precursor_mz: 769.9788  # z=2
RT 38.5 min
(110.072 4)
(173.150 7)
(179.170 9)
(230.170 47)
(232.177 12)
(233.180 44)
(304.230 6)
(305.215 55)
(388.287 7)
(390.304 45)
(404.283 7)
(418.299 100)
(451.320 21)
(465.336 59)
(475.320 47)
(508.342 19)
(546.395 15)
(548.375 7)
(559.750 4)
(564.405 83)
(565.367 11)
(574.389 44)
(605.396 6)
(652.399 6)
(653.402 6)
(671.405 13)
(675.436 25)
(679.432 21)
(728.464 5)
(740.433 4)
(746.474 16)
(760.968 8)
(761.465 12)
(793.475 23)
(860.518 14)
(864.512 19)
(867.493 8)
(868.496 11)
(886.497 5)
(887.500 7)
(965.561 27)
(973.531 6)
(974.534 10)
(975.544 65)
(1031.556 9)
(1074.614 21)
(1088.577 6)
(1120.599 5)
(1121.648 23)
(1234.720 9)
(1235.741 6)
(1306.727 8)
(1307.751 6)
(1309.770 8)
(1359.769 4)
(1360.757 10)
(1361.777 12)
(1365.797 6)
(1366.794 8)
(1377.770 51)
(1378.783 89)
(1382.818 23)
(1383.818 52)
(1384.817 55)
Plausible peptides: no confident match
Measured neutral mass: 1537.943 Da

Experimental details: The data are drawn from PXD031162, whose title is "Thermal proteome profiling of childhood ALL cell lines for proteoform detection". Organism(s): Homo sapiens. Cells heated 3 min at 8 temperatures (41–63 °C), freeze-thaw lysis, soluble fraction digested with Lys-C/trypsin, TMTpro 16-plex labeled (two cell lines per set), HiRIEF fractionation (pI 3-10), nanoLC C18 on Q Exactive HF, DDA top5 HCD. Sample conditions: material: cells; health: childhood B cell precursor acute lymphoblastic leukemia; extract: soluble protein after heat treatment; fraction: 56. Digestion: trypsin. Precursors were fragmented using HCD; instrument: Q Exactive HF.